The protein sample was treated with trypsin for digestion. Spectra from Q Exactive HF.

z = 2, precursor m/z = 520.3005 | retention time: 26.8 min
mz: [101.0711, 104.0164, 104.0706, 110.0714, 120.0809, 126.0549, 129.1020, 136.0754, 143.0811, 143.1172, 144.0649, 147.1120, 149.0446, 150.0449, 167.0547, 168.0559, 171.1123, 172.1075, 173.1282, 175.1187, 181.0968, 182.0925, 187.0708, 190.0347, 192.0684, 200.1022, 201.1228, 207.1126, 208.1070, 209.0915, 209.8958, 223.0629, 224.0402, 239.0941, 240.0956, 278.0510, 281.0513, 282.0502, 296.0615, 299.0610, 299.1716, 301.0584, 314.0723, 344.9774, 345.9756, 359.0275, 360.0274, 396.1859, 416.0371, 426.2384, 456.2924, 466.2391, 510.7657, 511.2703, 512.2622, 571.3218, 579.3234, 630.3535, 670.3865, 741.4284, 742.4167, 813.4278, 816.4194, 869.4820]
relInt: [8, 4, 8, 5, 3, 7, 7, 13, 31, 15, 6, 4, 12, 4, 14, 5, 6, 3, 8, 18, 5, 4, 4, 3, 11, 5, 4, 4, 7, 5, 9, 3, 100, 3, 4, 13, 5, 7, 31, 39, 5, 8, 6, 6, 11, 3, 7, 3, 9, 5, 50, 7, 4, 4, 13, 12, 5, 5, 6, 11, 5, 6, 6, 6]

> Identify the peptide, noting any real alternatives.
{"AVQAVDPALR": "99%"}

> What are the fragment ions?
Q immonium (101.0711); a2 (143.1172); b2 (171.1123); y1 (175.1187); b3 (299.1716); y8-H2O++ (426.2384); y4 (456.2924); y5 (571.3218); y6 (670.3865); y7 (741.4284); y8 (869.4820)

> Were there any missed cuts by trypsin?
Zero.

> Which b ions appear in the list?
b2 and b3.

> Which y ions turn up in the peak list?
y1, y4, y5, y6, y7 and y8.

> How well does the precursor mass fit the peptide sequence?
The m/z calculates to 520.2984, so the error is +4.1 ppm.